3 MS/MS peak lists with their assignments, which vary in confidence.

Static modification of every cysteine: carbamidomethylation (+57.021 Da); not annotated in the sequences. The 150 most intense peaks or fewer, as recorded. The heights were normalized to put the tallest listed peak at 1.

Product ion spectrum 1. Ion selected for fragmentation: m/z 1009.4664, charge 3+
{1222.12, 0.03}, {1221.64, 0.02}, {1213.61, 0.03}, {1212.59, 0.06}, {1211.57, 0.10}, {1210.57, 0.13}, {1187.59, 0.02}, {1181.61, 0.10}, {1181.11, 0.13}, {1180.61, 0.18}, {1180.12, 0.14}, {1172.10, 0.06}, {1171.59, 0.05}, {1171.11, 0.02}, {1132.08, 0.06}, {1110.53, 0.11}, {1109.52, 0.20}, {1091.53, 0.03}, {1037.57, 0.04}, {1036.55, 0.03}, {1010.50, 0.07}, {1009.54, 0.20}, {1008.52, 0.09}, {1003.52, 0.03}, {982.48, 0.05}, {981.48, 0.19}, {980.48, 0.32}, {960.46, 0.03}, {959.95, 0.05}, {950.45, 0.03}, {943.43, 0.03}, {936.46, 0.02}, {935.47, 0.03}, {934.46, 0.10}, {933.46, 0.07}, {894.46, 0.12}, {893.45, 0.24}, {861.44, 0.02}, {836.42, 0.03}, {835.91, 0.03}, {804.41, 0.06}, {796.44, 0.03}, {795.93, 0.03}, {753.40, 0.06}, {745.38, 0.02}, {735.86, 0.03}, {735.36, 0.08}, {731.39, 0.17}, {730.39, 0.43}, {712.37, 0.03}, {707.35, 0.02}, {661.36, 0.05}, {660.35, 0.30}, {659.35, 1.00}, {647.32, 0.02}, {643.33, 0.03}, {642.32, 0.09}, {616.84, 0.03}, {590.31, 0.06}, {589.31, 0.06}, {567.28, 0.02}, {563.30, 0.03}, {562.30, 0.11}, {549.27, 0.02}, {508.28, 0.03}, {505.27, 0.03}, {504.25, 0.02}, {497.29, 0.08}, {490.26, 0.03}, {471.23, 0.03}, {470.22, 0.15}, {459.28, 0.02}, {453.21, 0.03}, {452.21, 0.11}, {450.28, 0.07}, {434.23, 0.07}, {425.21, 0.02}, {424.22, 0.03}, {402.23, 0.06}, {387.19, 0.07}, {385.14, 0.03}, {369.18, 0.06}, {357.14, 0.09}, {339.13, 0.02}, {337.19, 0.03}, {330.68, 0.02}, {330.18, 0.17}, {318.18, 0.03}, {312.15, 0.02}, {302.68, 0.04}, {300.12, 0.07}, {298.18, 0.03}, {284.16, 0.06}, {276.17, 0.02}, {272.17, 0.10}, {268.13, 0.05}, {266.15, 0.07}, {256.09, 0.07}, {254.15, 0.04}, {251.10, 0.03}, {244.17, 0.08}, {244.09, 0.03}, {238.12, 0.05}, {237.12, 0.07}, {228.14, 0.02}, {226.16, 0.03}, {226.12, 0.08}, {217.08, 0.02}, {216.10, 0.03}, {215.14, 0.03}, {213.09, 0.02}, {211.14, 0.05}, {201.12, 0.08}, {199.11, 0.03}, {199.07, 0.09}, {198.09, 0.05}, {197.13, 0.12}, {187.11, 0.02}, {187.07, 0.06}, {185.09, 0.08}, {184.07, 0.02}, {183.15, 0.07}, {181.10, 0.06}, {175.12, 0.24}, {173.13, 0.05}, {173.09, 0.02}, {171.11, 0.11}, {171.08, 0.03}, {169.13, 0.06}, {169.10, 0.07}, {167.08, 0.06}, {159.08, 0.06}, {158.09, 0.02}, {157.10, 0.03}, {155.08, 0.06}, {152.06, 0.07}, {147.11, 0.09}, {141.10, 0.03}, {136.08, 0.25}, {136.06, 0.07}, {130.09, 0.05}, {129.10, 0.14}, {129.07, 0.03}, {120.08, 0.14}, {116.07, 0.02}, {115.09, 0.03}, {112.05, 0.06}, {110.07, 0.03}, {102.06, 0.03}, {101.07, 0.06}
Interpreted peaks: none
Candidates: unassigned
Precursor neutral mass: 3025.377 Da

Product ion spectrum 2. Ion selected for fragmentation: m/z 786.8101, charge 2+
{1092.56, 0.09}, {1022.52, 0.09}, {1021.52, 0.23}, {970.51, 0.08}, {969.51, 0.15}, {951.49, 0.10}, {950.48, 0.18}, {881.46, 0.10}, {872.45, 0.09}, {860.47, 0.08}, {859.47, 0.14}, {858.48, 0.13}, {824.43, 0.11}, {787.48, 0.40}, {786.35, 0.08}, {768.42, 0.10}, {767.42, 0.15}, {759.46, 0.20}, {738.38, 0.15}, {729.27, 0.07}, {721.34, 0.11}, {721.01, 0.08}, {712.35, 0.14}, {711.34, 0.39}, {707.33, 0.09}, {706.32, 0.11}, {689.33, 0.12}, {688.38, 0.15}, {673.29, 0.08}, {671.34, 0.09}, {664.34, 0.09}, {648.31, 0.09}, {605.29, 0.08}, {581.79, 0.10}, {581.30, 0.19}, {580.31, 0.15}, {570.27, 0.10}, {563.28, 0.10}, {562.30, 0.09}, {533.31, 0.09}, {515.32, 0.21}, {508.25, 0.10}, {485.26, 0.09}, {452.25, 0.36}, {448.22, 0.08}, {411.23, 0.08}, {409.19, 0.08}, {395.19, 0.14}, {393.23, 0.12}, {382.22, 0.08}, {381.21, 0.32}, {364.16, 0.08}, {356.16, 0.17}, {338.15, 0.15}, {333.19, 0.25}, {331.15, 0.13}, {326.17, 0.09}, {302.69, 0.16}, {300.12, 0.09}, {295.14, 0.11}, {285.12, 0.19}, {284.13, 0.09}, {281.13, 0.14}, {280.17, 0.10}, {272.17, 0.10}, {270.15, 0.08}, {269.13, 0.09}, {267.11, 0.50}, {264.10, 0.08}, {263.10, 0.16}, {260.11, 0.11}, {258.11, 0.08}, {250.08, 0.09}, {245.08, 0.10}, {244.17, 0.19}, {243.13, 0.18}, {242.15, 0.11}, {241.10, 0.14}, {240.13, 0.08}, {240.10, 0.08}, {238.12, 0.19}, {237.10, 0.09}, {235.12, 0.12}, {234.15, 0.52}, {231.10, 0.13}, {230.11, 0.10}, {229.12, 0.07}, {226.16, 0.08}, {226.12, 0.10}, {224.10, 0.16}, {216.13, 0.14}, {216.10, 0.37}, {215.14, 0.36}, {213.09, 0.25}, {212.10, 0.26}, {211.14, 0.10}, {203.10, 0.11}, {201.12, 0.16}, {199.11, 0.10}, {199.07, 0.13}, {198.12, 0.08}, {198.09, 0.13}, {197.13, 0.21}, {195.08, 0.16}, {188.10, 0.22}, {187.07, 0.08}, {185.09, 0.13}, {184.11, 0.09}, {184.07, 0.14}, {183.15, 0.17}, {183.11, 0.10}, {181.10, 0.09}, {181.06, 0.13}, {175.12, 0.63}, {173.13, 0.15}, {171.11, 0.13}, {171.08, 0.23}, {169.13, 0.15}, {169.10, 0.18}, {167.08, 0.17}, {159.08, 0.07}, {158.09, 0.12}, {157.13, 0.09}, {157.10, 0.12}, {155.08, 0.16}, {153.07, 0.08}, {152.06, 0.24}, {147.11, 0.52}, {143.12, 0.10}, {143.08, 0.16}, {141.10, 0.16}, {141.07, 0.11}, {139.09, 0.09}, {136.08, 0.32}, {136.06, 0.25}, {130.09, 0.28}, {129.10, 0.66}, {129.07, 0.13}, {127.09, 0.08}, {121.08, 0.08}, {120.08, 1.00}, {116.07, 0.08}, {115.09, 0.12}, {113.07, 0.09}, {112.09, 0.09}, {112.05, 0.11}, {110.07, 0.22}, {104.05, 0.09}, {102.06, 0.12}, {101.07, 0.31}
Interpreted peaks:
y1 +K 147.11
y2 +S 234.15
y3 +F 381.21
y4 +A 452.25
y5 +Q 580.31
y6 +M 711.34
y7 +I 824.43
y8 +G 881.46
b2 +NT 216.10
y1-18 129.10
y1-17 130.09
y2-18 216.13
y5-18 562.30
y5-17 563.28
y9-98 950.48
y10-98 1021.52
y11-98 1092.56
b2-18 198.09
b2-17 199.07
b3-98 285.12
b4-98 356.16
a2 188.10
int MQA 331.15
Imm-Q 101.07
Imm-M 104.05
Imm-F 120.08
Imm-F M+1 121.08
y3 M+1 382.22
y6 M+1 712.35
y9-98 M+1 951.49
y10-98 M+1 1022.52
Candidates:
1. NTS(+79.97)AAS(+79.97)GIMQAFSK | high, 98%
Modifications: phosphorylation on S3 and phosphorylation on S6
Calculated monoisotopic mass: 1571.6092 Da
Backbone bonds with an ion: 9 of 13
Precursor neutral mass: 1571.606 Da

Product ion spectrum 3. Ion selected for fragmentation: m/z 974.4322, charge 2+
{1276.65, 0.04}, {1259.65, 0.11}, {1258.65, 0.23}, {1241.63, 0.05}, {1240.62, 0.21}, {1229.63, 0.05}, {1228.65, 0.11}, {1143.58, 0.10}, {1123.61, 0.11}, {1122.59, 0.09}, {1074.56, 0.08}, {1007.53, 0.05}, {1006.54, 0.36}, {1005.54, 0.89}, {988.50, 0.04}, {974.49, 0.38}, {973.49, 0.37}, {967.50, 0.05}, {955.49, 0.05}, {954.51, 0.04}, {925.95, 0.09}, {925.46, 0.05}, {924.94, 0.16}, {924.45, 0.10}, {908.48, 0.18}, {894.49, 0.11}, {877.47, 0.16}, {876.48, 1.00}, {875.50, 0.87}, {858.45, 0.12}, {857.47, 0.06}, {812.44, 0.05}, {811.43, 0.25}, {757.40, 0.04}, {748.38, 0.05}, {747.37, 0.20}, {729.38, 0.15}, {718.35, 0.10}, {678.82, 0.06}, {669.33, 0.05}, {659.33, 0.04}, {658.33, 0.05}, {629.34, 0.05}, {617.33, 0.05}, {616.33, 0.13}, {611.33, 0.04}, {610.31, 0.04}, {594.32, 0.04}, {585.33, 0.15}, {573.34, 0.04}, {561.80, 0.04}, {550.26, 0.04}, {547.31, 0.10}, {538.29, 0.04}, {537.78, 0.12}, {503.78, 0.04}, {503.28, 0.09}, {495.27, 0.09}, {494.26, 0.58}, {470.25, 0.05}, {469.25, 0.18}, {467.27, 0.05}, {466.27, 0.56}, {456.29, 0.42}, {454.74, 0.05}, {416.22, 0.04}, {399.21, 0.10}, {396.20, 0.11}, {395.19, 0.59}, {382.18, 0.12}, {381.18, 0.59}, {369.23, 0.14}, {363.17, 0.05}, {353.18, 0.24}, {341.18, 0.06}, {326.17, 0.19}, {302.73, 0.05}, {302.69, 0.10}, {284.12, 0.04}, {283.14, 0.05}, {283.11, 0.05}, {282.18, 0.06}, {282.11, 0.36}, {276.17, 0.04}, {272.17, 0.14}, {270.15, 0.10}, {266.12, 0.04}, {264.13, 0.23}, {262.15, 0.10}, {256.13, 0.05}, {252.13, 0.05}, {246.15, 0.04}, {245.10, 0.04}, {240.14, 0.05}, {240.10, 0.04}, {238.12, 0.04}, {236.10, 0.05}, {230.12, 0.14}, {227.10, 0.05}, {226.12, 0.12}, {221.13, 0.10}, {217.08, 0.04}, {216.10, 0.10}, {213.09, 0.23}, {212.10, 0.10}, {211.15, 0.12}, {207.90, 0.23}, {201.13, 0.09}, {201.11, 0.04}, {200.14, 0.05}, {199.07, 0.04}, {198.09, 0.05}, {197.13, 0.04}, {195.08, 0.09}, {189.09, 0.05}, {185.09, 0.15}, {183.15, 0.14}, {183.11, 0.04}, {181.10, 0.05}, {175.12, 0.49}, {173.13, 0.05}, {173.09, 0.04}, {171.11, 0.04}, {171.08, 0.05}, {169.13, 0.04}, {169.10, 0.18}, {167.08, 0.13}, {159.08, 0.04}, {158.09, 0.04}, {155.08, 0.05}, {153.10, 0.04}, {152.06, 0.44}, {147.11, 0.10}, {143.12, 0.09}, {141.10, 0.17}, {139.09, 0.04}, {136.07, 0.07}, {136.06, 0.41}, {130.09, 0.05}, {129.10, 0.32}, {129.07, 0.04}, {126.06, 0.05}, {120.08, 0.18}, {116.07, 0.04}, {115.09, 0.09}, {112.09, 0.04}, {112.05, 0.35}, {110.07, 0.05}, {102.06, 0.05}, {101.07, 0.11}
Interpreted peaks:
y1 +R 175.12
y2 +A 246.15
y4 +PL 456.29
y5 +E 585.33
y7 +PE 811.43
y8 +P 908.48
y8^2+ 454.74
y9 +P 1005.54
y9^2+ 503.28
y12^2+ +PSS(+79.97) 678.82
b2 +LP 211.15
b3 +D 326.17
y1-17 158.09
y9-17 988.50
y10-98 1074.56
y10-98^2+ 537.78
y12-98 1258.65
b4-98 395.19
b5-98 494.26
a2 183.15
int PLA 282.18
int PPPEE 550.26
Imm-E 102.06
Imm-R-17 112.09
b4-98 M+1 396.20
b5-98 M+1 495.27
y9^2+ M+1 503.78
y10-98^2+ M+1 538.29
y7 M+1 812.44
y9 M+1 1006.54
y9 M+2 1007.53
y12-98 M+1 1259.65
Candidates:
1. LPDS(+79.97)VPSS(+79.97)PPPEEPLAR | fairly high, 95%
Modifications: phosphorylation on S4 and phosphorylation on S8
Calculated monoisotopic mass: 1946.8428 Da
Backbone bonds with an ion: 10 of 16
Precursor neutral mass: 1946.850 Da

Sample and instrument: Sample organism: Neurospora crassa. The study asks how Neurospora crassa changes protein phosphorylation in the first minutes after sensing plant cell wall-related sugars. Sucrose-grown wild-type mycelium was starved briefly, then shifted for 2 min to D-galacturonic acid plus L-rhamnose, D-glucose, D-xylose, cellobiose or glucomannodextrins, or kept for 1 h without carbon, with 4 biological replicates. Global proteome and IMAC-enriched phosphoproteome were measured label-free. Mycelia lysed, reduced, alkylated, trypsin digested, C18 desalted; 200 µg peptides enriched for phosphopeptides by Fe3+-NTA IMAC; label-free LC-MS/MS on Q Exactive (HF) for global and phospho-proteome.